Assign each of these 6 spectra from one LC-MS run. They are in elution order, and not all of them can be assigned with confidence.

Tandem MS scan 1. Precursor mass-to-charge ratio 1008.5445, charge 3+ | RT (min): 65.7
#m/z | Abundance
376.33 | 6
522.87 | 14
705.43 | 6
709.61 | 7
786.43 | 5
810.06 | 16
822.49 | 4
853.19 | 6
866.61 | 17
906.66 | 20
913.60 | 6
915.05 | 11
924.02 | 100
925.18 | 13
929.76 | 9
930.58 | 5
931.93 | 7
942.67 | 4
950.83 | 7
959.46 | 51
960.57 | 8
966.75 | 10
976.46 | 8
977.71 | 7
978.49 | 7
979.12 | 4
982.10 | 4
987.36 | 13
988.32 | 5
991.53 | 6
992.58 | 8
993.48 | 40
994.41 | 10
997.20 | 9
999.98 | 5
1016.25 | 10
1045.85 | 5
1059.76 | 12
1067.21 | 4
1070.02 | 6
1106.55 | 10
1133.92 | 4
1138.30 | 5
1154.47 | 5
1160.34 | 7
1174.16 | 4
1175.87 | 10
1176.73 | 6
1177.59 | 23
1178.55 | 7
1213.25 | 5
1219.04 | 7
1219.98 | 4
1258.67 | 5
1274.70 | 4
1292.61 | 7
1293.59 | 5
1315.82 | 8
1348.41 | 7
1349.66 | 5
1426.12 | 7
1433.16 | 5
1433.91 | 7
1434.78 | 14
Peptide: [TMT6plex]-VLFRPSDATNSSNLDALSSNTS[Formyl]LK[TMT6plex]
Certainty: tentative, 50%
Alternatives: [TMT6plex]-VLFRPSDATNSSNLDALSSNT[Formyl]SLK[TMT6plex] [speculative, 25%]; [TMT6plex]-VLFRPSDATNSSNLDALSS[Formyl]NTSLK[TMT6plex] [speculative, 10%]
Fragment assignments, assuming the first:
y1: 376.33
b7²⁺: 522.87
y4: 705.43
b13²⁺: 810.06
b14²⁺: 866.61
b15-H2O²⁺: 915.05
b15²⁺: 924.02
b16²⁺: 959.46
y7-NH3: 976.46
y7: 993.48
y7 iso1: 994.41
b17²⁺: 1016.25
b18²⁺: 1059.76
y8: 1106.55
y9: 1177.59
y9 iso1: 1178.55
y10-H2O: 1274.70
y10: 1292.61
y10 iso1: 1293.59
b23-H2O²⁺: 1315.82

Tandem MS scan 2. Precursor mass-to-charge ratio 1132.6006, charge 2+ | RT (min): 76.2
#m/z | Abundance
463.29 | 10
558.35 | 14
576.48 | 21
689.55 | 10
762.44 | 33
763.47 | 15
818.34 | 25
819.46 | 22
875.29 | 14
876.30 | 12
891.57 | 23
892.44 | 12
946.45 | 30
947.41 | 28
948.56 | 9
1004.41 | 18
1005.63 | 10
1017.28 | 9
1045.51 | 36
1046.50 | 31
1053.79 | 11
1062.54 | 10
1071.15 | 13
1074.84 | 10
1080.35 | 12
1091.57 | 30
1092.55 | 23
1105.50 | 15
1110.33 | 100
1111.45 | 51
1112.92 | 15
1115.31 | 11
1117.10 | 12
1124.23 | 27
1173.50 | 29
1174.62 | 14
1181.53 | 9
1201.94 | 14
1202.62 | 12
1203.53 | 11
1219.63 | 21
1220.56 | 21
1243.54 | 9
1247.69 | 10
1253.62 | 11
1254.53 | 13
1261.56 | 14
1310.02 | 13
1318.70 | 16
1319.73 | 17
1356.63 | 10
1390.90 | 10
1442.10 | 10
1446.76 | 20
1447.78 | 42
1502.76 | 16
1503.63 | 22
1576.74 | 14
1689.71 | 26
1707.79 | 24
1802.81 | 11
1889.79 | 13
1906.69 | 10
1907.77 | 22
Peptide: [TMT6plex]-QAEMEGAVQSIQ[Deamidated]GELSK[TMT6plex]
Certainty: firm, 99%
Chemical formula: C90[13C]8H164N22[15N]2O34S
Fragment assignments:
y2: 463.29
b3 or y3-H2O: 558.35
y3: 576.48
y5: 762.44
y5 iso1: 763.47
b5: 818.34
b6: 875.29
y6: 891.57
y6 iso1: 892.44
b7: 946.45
y7: 1004.41
b8: 1045.51
b8 iso1: 1046.50
y8: 1091.57
y8 iso1: 1092.55
b9: 1173.50
b9 iso1: 1174.62
y9-NH3: 1202.62
y9-NH3 iso1: 1203.53
y9: 1219.63
b10-NH3: 1243.54
y10: 1318.70
b11-NH3: 1356.63
y12: 1446.76
b12: 1502.76

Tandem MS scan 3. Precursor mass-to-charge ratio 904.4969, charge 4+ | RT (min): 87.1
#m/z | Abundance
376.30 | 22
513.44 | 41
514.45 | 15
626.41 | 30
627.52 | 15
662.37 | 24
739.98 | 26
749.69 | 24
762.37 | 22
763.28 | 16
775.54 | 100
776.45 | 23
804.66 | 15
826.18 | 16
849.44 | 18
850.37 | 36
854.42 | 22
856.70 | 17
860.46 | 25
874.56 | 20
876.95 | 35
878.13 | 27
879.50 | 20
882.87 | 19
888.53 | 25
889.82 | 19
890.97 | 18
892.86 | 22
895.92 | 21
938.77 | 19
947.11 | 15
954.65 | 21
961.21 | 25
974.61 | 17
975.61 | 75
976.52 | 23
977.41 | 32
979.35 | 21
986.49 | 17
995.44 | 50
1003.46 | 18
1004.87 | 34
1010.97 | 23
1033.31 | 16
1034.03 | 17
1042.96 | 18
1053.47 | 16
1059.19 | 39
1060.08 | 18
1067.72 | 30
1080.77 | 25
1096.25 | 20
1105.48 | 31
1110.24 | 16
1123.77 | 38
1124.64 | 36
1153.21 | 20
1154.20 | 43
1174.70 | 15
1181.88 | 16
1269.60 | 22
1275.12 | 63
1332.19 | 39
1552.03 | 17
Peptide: [TMT6plex]-IC[Nethylmaleimide]DFSNASK[TMT6plex]PQTIQESTGGIVEVLHK[TMT6plex] as its M+1 isotope
Certainty: fair, 65%
Alternatives: [TMT6plex]-IC[Nethylmaleimide]DFSNASK[TMT6plex]PQ[Deamidated]TIQESTGGIVEVLHK[TMT6plex] [speculative, 15%]; [TMT6plex]-IC[Nethylmaleimide]DFSN[Deamidated]ASK[TMT6plex]PQTIQESTGGIVEVLHK[TMT6plex] [speculative, 5%]; anything else [speculative, 15%]
Fragment assignments, assuming the first:
y1: 376.30
y2: 513.44
y2 iso1: 514.45
y3: 626.41
y3 iso1: 627.52
y12²⁺: 749.69
b9²⁺: 775.54
y13-H2O²⁺: 804.66
y5: 854.42
b12²⁺: 938.77
b13²⁺: 995.44
y17²⁺: 1033.31
b14²⁺: 1059.19
b7: 1105.48
y8: 1123.77
b19²⁺: 1275.12

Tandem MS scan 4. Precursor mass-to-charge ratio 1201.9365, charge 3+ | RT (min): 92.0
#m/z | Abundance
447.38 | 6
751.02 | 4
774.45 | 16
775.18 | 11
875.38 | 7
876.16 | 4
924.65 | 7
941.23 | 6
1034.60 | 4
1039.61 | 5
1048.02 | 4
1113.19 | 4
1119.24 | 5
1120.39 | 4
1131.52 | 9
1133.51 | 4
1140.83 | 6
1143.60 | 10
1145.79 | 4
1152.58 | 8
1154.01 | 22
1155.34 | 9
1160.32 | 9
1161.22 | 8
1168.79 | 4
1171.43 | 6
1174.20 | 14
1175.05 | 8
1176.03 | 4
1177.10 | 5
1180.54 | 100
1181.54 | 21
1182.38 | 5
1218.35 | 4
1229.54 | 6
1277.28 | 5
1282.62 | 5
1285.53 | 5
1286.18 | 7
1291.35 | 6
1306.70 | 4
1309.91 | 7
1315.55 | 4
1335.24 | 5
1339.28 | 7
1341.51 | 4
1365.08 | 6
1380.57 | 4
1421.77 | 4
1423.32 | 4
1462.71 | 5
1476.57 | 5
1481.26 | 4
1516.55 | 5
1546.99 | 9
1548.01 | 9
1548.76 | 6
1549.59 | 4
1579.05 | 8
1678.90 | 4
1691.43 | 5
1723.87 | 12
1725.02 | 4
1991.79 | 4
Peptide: [TMT6plex]-YDATMVEINPM[Oxidation]VEDSDGK[TMT6plex]VLC[Nethylmaleimide]MDAK[TMT6plex] as its M+1 isotope
Certainty: tentative, 50%
Alternatives: [TMT6plex]-YDATM[Oxidation]VEINPMVEDSDGK[TMT6plex]VLC[Nethylmaleimide]MDAK[TMT6plex] as its M+1 isotope [speculative, 35%]; anything else [speculative, 15%]
Fragment assignments, assuming the first:
y2: 447.38
y9²⁺: 774.45
y6: 1034.60
b7: 1039.61
b17-H2O²⁺: 1048.02
y7: 1133.51
b8: 1152.58
y16-H2O²⁺: 1160.32
y18²⁺: 1282.62
b23²⁺: 1579.05

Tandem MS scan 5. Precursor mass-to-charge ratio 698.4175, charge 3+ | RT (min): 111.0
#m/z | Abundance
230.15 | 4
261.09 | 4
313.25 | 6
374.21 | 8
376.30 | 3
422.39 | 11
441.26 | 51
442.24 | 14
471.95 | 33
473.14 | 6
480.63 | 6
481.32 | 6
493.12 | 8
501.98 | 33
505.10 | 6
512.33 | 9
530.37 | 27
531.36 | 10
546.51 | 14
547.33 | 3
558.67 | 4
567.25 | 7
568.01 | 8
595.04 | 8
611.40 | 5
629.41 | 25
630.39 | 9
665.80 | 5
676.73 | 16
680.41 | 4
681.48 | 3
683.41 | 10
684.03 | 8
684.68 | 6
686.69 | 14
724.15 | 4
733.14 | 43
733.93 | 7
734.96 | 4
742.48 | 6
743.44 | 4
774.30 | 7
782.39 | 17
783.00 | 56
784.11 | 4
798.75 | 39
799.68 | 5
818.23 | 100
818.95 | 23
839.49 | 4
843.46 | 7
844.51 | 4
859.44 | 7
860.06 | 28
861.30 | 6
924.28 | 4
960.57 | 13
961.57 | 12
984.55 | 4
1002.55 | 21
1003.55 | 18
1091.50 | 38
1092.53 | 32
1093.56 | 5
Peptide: [TMT6plex]-GIFVQSVMPYLVAT[Dehydrated]K[TMT6plex]
Certainty: good, 90%
Chemical formula: C94[13C]8H163N19[15N]2O23S
Fragment assignments:
y2²⁺: 230.15
y1: 376.30
y2-H2O: 441.26
b7-H2O²⁺: 471.95
y7²⁺: 501.98
y3-H2O: 512.33
y3: 530.37
y3 iso1: 531.36
b8²⁺: 546.51
y8²⁺: 567.25
b9²⁺: 595.04
y4-H2O: 611.40
y4: 629.41
y4 iso1: 630.39
b10²⁺: 676.73
b11²⁺: 733.14
y5: 742.48
y5 iso1: 743.44
b12²⁺: 782.39
b13²⁺: 818.23
b6-H2O: 843.46
b14²⁺: 859.44
b7: 960.57
y7-H2O: 984.55
y7: 1002.55
b8: 1091.50
b8 iso1: 1092.53

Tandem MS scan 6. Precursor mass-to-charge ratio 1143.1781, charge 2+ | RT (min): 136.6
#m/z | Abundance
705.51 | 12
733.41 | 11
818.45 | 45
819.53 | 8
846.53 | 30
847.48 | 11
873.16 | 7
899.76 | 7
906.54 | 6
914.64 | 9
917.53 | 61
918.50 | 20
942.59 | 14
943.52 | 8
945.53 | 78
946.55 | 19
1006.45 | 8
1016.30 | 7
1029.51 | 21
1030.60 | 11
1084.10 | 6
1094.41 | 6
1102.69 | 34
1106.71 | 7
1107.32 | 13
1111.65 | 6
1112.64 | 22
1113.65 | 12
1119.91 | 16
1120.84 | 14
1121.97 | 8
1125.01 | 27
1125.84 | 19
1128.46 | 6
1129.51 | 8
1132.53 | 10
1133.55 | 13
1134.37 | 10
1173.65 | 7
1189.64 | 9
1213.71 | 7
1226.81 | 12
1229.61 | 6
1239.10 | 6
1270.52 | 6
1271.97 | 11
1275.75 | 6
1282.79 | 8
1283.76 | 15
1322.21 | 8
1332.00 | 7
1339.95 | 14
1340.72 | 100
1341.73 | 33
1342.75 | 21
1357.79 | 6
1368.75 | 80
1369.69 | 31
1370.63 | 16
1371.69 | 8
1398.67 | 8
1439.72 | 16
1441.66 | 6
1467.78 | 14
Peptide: unidentified

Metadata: The analysed material came from Mus musculus. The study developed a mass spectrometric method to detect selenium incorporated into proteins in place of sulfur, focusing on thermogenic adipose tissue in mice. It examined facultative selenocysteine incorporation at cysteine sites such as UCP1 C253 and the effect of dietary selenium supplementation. Proteins were cut into peptides with trypsin. Mass spectrometer LTQ Orbitrap Velos, fragmentation CID. Fragment m/z values are accurate only to about 0.5.